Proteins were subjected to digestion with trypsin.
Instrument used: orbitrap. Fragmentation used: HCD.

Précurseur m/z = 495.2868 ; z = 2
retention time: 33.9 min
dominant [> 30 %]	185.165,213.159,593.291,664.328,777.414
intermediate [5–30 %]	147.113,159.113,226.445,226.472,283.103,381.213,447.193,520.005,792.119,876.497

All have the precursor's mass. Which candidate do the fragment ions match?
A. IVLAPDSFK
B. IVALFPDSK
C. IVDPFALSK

A; IVLAPDSFK. The matched b and y ions number 7 for A, 5 for B and 4 for C.

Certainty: 99%
Assignments: 147.113 is y1, 185.165 is a2, 213.159 is b2, 381.213 is y3, 593.291 is y5, 664.328 is y6, 777.414 is y7, 876.497 is y8